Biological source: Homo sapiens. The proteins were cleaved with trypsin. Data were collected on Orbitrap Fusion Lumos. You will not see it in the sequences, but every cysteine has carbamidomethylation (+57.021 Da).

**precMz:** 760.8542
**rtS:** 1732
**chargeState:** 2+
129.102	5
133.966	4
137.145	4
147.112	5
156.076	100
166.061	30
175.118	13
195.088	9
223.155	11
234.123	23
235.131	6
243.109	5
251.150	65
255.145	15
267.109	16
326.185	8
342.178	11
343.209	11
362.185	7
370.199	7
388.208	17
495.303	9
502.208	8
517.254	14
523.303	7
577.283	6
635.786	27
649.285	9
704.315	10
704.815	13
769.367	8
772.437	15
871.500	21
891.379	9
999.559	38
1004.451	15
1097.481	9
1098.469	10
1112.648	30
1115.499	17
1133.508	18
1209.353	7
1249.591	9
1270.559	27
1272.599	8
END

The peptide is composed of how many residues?
Peptide length = 12 residues.

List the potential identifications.
IHHELNQFCSVH
Certainty: high, 99%
Runners-up: none found

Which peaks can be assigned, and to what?
  156.08 y1
  223.16 a2
  243.11 NQ internal
  251.15 b2
  255.15 y2
  267.11 HE internal
  342.18 y3
  370.20 b3-H2O
  388.21 b3
  502.21 y4
  517.25 b4
  635.79 y10(2+)
  649.29 y5
  704.32 y11(2+)
  704.82 y11(2+) isotope
  891.38 y7
  1004.45 y8
  1115.50 y9-H2O
  1133.51 y9
  1270.56 y10

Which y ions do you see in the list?
y1, y2, y3, y4, y5, y7, y8, y9, y10 and y11.

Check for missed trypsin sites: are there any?
It has none.

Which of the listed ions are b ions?
b2, b3 and b4.